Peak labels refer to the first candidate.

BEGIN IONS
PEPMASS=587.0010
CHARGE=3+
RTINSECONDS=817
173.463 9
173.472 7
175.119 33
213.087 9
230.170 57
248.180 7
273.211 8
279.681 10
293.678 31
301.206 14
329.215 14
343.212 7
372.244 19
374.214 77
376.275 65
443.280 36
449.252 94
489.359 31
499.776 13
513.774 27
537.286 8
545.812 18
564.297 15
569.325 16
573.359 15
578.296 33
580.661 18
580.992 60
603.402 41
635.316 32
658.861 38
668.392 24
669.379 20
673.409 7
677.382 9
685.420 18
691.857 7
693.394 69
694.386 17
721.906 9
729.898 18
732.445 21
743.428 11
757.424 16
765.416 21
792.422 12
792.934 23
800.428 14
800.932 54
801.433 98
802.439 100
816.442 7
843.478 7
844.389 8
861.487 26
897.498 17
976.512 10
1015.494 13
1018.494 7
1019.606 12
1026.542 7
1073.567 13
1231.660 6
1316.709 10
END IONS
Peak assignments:
175.119 y1
374.214 y4
545.812 y8++
1316.709 y10
658.861 y10++
729.898 y12++
301.206 b1
372.244 b2
443.280 b3
669.379 b5
816.442 b6
693.394 b9++
721.906 b10++
757.424 b11++
792.934 b12++
273.211 a1
580.992 prec-H2O+++
230.170 cleaved tag
Possible peptides:
* [TMT6plex]-AAAPEFK[TMT6plex]PDGAAR (prob. 95%)
Modified residues: a TMT 6/10/11-plex tag on the N-terminus and a TMT 6/10/11-plex tag on K7
Chemical formula: C73[13C]8H129N19[15N]2O22
Calculated monoisotopic mass: 1757.9830 Da
Precursor error: -1.0 ppm
Backbone bonds with an ion: 9 of 12
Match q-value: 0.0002
Protein: THO complex subunit 2 (CTHT_0037990, G0S891)
Location: 1598-1610
Protein's organism: Chaetomium thermophilum
Measured neutral mass: 1757.981 Da
Probably co-isolated: [TMT6plex]-RAEVPDEENLK[TMT6plex]/3 at m/z 586.66, with y1 376.275, y2 489.359, y3 603.402, b4 685.420, y4 732.445, y5 861.487, b6 897.498, y6 976.512, b7 1026.542, y7 1073.567

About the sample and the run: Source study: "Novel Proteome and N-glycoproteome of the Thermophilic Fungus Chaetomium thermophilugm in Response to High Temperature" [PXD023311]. The sample comes from Thermochaetoides thermophila. Sample conditions: strain: CGMCC 3.17990; material: mycelium; medium: CCM medium; time: 3 days growth; temperature: 30, 50 and 55 °C mixed in one TMT set; fraction: 3. Digest: trypsin. Recorded with HCD fragmentation (instrument: Q Exactive Plus).